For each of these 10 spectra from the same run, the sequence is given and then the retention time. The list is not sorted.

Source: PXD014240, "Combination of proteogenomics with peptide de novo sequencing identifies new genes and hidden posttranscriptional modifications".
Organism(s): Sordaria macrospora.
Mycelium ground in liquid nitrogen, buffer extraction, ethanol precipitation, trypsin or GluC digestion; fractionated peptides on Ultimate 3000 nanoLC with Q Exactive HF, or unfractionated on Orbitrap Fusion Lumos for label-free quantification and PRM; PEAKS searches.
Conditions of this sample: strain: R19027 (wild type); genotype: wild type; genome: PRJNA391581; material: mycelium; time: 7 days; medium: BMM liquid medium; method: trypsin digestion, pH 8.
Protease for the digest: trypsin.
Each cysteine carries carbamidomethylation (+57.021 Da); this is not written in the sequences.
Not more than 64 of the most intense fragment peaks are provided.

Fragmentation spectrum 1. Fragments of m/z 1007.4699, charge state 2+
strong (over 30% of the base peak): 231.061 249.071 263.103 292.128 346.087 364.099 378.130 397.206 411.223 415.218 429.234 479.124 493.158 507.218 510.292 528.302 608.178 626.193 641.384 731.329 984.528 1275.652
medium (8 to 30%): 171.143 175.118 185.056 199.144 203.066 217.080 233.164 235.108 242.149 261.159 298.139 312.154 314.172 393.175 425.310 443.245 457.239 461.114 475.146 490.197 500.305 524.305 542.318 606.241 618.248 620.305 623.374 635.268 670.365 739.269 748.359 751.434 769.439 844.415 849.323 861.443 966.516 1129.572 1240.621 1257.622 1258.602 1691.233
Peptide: VVDTILQNTYQIFDDDD 99%
Peak annotations:
249.07 → y2
364.10 → y3
479.12 → y4
626.19 → y5
739.27 → y6
199.14 → b2
314.17 → b3
415.22 → b4
528.30 → b5
641.38 → b6
769.44 → b7
984.53 → b9
1275.65 → b11
231.06 → y2-H2O
346.09 → y3-H2O
461.11 → y4-H2O
608.18 → y5-H2O
849.32 → y7-H2O
397.21 → b4-H2O
510.29 → b5-H2O
623.37 → b6-H2O
751.43 → b7-H2O
966.52 → b9-H2O
1129.57 → b10-H2O
500.31 → a5
217.08 → int(DT)
233.16 → int(IF-CO)
235.11 → int(FD-CO)
242.15 → int(LQ)
261.16 → int(IF)
263.10 → int(FD)
292.13 → int(YQ)
378.13 → int(FDD)
393.18 → int(TYQ)
429.23 → int(VDTI)
457.24 → int(LQNT)
493.16 → int(FDDD)
507.22 → int(QNTY)
RT: 96.6 min

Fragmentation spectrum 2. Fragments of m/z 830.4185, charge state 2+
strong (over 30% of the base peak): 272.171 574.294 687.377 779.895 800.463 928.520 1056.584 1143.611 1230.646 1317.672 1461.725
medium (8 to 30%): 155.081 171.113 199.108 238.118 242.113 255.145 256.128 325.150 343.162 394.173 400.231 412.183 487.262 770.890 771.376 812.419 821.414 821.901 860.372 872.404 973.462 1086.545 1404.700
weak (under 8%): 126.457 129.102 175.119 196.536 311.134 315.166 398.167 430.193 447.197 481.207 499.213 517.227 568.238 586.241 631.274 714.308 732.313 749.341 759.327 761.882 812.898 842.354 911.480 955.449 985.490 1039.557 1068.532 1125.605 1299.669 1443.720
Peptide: TPGSSSSQQIISSQPR 99%
Peak annotations:
175.12 → y1
272.17 → y2
400.23 → y3
487.26 → y4
574.29 → y5
687.38 → y6
800.46 → y7
928.52 → y8
1056.58 → y9
1143.61 → y10
1230.65 → y11
1317.67 → y12
1404.70 → y13
1461.73 → y14
779.90 → y15^2+
199.11 → b2
256.13 → b3
343.16 → b4
430.19 → b5
517.23 → b6
732.31 → b8
860.37 → b9
973.46 → b10
1086.55 → b11
255.15 → y2-NH3
1039.56 → y9-NH3
1125.61 → y10-H2O
1299.67 → y12-H2O
1443.72 → y14-H2O
770.89 → y15-H2O^2+
771.38 → y15-NH3^2+
238.12 → b3-H2O
325.15 → b4-H2O
412.18 → b5-H2O
499.21 → b6-H2O
586.24 → b7-H2O
714.31 → b8-H2O
842.35 → b9-H2O
955.45 → b10-H2O
1068.53 → b11-H2O
171.11 → a2
315.17 → a4
821.41 → parent-H2O^2+
821.90 → parent-NH3^2+
155.08 → int(PG)
242.11 → int(PGS)
RT: 22.9 min

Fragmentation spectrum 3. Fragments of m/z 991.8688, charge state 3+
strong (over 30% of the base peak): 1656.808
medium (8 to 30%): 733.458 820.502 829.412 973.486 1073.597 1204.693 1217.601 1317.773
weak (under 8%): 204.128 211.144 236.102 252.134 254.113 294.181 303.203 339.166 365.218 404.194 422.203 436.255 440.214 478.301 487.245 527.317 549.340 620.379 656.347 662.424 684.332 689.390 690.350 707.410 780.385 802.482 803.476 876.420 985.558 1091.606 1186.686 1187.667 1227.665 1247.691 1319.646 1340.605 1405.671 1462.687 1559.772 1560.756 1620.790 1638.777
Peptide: LPPVAALASPSSILPPGSTPFPWGGSNSLR 99%
Peak annotations:
690.35 → y7
876.42 → y8
973.49 → y9
487.25 → y9^2+
1217.60 → y11
1405.67 → y13
1462.69 → y14
1559.77 → y15
780.39 → y15^2+
1656.81 → y16
211.14 → b2
478.30 → b5
549.34 → b6
662.42 → b7
733.46 → b8
820.50 → b9
1091.61 → b12
1204.69 → b13
1317.77 → b14
1638.78 → y16-H2O
802.48 → b9-H2O
1073.60 → b12-H2O
1186.69 → b13-H2O
252.13 → int(PPG)
294.18 → int(PPV)
339.17 → int(PPGS)
365.22 → int(PPVA)
436.26 → int(PPVAA)
440.21 → int(PPGST)
RT: 105.3 min

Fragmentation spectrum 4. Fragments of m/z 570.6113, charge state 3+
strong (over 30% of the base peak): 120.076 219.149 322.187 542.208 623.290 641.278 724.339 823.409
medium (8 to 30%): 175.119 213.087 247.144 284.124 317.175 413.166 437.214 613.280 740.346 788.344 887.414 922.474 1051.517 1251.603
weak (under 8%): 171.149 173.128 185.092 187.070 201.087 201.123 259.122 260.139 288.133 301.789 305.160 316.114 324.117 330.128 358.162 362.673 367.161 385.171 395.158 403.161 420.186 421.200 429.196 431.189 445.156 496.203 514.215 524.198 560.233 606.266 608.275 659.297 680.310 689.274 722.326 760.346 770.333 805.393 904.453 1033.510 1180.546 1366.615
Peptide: VFPDAEEVVTWDFR 99%
Peak annotations:
175.12 → y1
322.19 → y2
437.21 → y3
623.29 → y4
724.34 → y5
362.67 → y5^2+
823.41 → y6
922.47 → y7
1051.52 → y8
1180.55 → y9
1251.60 → y10
1366.62 → y11
247.14 → b2
659.30 → b6
788.34 → b7
887.41 → b8
305.16 → y2-NH3
420.19 → y3-NH3
606.27 → y4-NH3
805.39 → y6-H2O
904.45 → y7-H2O
1033.51 → y8-H2O
770.33 → b7-H2O
219.15 → a2
760.35 → a7
173.13 → int(VT-CO)
185.09 → int(PD-CO)
187.07 → int(DA)
201.09 → int(AE)
201.12 → int(VT)
213.09 → int(PD)
260.14 → int(TW-CO)
284.12 → int(PDA)
288.13 → int(TW)
316.11 → int(DAE)
330.13 → int(AEE)
358.16 → int(EEV)
403.16 → int(TWD)
413.17 → int(PDAE)
429.20 → int(AEEV)
431.19 → int(FPDA)
445.16 → int(DAEE)
542.21 → int(PDAEE)
641.28 → int(PDAEEV)
RT: 82.9 min

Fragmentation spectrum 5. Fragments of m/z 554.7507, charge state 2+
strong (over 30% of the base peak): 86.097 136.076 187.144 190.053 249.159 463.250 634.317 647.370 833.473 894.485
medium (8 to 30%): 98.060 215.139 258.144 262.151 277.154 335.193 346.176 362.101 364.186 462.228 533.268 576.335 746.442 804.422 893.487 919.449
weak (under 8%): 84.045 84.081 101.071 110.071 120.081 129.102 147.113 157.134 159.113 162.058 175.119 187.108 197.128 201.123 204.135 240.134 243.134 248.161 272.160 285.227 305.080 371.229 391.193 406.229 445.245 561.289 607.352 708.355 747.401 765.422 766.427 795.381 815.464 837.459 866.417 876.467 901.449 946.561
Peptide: [Acetyl]-M[Oxidation]DGLTAAESR 99%
Peak annotations:
175.12 → y1
262.15 → y2
391.19 → y3
462.23 → y4
533.27 → y5
634.32 → y6
747.40 → y7
804.42 → y8
919.45 → y9
190.05 → b1
305.08 → b2
362.10 → b3
162.06 → a1
272.16 → int(GLT)
84.05 → imm. E-H2O
86.10 → imm. L/I
Further peaks fit a co-eluting peptide: YLSVAIGASTK (2+, m/z 555.31): y1 147.11, y2 248.16, b2 277.15, y3 335.19, b3 364.19, y4 406.23, y5 463.25, y6 576.34, y7 647.37, y8 746.44, y9 833.47, y10 946.56
RT: 38.1 min

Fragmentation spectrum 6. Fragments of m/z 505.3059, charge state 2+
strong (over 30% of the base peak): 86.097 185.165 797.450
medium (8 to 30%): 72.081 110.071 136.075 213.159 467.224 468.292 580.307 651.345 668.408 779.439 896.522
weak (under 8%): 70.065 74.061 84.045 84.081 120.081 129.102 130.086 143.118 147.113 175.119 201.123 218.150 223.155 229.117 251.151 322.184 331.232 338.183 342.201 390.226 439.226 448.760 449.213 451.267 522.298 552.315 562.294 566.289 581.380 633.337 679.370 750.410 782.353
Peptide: IVESIHLAK 99%
Peak annotations:
147.11 → y1
218.15 → y2
331.23 → y3
468.29 → y4
581.38 → y5
668.41 → y6
797.45 → y7
896.52 → y8
448.76 → y8^2+
213.16 → b2
342.20 → b3
679.37 → b6
129.10 → y1-H2O
130.09 → y1-NH3
201.12 → y2-NH3
451.27 → y4-NH3
779.44 → y7-H2O
390.23 → y7-H2O^2+
185.17 → a2
223.16 → int(IH-CO)
229.12 → int(VE)
251.15 → int(IH)
322.18 → int(HLA)
338.18 → int(SIH)
467.22 → int(ESIH)
72.08 → imm. V
84.05 → imm. E-H2O
84.08 → imm. K-NH3
86.10 → imm. L/I
110.07 → imm. H
RT: 21.9 min

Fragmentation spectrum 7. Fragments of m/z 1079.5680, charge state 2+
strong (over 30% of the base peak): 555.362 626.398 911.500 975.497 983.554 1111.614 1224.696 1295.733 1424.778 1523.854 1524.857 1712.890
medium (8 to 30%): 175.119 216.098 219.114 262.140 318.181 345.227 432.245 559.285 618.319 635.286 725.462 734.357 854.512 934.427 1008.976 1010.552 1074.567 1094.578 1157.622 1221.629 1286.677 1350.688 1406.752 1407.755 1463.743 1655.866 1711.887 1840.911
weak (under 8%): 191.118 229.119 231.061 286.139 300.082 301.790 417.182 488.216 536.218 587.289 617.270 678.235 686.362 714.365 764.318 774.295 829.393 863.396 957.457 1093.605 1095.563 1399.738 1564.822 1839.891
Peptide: FAVEGMVEALQEEVAPLGIR 99%
Peak annotations:
175.12 → y1
345.23 → y3
555.36 → y5
626.40 → y6
725.46 → y7
854.51 → y8
983.55 → y9
1111.61 → y10
1224.70 → y11
1295.73 → y12
1424.78 → y13
1523.85 → y14
1711.89 → y16
219.11 → b2
318.18 → b3
635.29 → b6
734.36 → b7
863.40 → b8
934.43 → b9
1093.61 → y10-H2O
1094.58 → y10-NH3
1406.75 → y13-H2O
1407.76 → y13-NH3
617.27 → b6-H2O
191.12 → a2
229.12 → int(VE)
286.14 → int(VEG)
417.18 → int(VEGM)
1524.86 → y14 iso1
RT: 105.7 min

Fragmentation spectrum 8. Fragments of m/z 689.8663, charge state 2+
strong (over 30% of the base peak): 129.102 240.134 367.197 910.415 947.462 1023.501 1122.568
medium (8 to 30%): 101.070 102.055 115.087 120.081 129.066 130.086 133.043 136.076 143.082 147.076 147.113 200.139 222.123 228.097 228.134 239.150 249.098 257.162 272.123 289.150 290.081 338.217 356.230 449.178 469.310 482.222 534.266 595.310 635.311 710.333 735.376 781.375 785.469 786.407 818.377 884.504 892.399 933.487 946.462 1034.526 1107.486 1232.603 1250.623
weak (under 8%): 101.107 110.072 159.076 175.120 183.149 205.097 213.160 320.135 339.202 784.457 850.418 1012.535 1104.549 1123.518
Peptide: KQVIEADLDGYK 99%
Peak annotations:
147.11 → y1
367.20 → y3
482.22 → y4
595.31 → y5
710.33 → y6
781.38 → y7
910.42 → y8
1023.50 → y9
1122.57 → y10
1250.62 → y11
257.16 → b2
356.23 → b3
469.31 → b4
1012.54 → b9
1232.60 → b11
129.10 → y1-H2O
130.09 → y1-NH3
892.40 → y8-H2O
1104.55 → y10-H2O
239.15 → b2-H2O
240.13 → b2-NH3
338.22 → b3-H2O
339.20 → b3-NH3
101.11 → a1
200.14 → int(QV-CO)
213.16 → int(VI)
228.13 → int(QV)
101.07 → imm. Q
102.06 → imm. E
136.08 → imm. Y
Further peaks fit a co-eluting peptide: AAECPDVTSNWK (2+, m/z 689.31): b2 143.08, b3 272.12, y4 534.27, y5 635.31, y8 946.46
RT: 30.1 min

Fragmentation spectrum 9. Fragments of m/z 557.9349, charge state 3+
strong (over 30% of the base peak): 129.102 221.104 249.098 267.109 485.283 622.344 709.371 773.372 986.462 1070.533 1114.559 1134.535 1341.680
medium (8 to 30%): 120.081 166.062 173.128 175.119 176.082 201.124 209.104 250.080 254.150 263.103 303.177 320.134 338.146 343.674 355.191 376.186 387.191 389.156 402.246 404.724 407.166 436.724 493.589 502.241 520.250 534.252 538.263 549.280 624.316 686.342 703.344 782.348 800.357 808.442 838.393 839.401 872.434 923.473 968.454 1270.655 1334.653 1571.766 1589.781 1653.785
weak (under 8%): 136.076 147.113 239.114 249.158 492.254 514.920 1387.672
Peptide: EHASIFDVSHM[Oxidation]VQR 99%
Peak annotations:
175.12 → y1
303.18 → y2
402.25 → y3
549.28 → y4
686.34 → y5
343.67 → y5^2+
773.37 → y6
387.19 → y6^2+
872.43 → y7
436.72 → y7^2+
1134.54 → y9
624.32 → y10^2+
1334.65 → y11
703.34 → y12^2+
514.92 → y13^3+
267.11 → b2
338.15 → b3
538.26 → b5
800.36 → b7
986.46 → b9
485.28 → y4-CH4SO
622.34 → y5-CH4SO
709.37 → y6-CH4SO
355.19 → y6-CH4SO^2+
808.44 → y7-CH4SO
404.72 → y7-CH4SO^2+
923.47 → y8-CH4SO
1070.53 → y9-CH4SO
1270.66 → y11-CH4SO
1387.67 → y12-H2O
249.10 → b2-H2O
320.13 → b3-H2O
407.17 → b4-H2O
520.25 → b5-H2O
782.35 → b7-H2O
968.45 → b9-H2O
239.11 → a2
173.13 → int(SI-CO)
201.12 → int(SI)
209.10 → int(HA)
263.10 → int(FD)
376.19 → int(IFD)
120.08 → imm. F
RT: 30.6 min

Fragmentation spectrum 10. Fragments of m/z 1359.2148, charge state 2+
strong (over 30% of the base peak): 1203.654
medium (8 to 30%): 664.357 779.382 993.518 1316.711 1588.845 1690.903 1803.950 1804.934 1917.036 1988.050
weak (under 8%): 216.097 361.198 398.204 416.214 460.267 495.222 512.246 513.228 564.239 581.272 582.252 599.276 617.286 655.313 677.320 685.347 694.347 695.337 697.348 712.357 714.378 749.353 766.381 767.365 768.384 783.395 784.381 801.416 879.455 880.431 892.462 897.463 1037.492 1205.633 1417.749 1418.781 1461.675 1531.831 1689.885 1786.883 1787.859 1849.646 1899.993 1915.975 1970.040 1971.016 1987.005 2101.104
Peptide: SLNTNSIALNTGNTIPITLDGFVWR 99%
Peak annotations:
361.20 → y2
460.27 → y3
664.36 → y5
779.38 → y6
892.46 → y7
993.52 → y8
1203.65 → y10
1316.71 → y11
1531.83 → y13
1588.85 → y14
1689.89 → y15
1803.95 → y16
1917.04 → y17
1988.05 → y18
2101.10 → y19
416.21 → b4
617.29 → b6
801.42 → b8
1786.88 → y16-NH3
1899.99 → y17-NH3
1970.04 → y18-H2O
1971.02 → y18-NH3
398.20 → b4-H2O
512.25 → b5-H2O
513.23 → b5-NH3
599.28 → b6-H2O
712.36 → b7-H2O
783.40 → b8-H2O
784.38 → b8-NH3
897.46 → b9-NH3
216.10 → int(NT)
RT: 102.0 min